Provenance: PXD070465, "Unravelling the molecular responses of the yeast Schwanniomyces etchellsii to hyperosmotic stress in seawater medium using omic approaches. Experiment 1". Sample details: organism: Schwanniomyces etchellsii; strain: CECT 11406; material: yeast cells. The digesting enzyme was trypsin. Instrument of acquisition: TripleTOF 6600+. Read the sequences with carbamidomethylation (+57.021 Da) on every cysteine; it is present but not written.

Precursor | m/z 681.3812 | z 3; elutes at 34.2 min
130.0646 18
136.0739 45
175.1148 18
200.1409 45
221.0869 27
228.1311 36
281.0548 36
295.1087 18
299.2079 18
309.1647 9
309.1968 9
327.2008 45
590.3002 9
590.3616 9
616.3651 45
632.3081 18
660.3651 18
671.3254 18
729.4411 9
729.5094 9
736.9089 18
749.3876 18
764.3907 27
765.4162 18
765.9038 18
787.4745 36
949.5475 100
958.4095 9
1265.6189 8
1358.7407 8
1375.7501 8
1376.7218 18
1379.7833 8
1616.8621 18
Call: NLVVSGPPESLYGLNLTLR
Confidence in the match: 90%
Formula: C92H152N24O28
Share of listed intensity explained: 48%
Bonds covered: 7 of 18
Observed mass: 2041.122 Da
Interpreted peaks: 136.0739 is Y immonium | 200.1409 is a2 | 228.1311 is b2 | 299.2079 is a3 | 309.1968 is b3-H2O | 327.2008 is b3 | 736.9089 is y13++ | 765.4162 is y14++ | 949.5475 is y8 | 1358.7407 is y12-NH3 | 1375.7501 is y12 | 1616.8621 is y15